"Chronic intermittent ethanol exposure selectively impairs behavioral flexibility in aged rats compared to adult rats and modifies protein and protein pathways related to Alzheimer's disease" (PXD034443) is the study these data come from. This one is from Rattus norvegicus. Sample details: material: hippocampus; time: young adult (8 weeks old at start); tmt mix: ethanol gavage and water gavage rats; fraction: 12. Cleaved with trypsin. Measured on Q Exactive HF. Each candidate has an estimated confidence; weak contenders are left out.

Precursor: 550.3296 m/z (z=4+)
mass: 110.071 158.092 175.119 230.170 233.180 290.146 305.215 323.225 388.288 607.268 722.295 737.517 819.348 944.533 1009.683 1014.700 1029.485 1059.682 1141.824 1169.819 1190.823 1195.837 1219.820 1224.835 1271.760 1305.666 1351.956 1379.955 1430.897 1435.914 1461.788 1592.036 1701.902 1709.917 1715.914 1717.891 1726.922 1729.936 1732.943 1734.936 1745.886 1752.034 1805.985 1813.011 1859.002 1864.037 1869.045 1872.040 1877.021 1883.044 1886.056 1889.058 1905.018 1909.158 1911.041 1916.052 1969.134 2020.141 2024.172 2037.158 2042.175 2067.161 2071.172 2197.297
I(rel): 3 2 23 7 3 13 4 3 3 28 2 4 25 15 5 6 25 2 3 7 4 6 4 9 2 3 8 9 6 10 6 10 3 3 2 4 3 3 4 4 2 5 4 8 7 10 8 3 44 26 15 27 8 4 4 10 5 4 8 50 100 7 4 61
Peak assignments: [(175.119, "y1"), (290.146, "y2"), (607.268, "y5"), (722.295, "y6"), (819.348, "y7"), (1029.485, "y9"), (1461.788, "y10"), (737.517, "b1"), (1169.819, "b2"), (1379.955, "b4"), (1592.036, "b6"), (1909.158, "b9"), (2024.172, "b10"), (158.092, "y1-NH3"), (1141.824, "a2"), (1351.956, "a4"), (305.215, "tag ion")]
Best match: (tmtpro)-K(tmtpro)K(tmtpro)PLPDTSEDR
Estimated probability: 0.99
Formula: C78[13C]21H167N19[15N]6O29
Calculated monoisotopic mass: 2197.2888 Da
Error: +0.2 ppm
Measured neutral mass: 2197.289 Da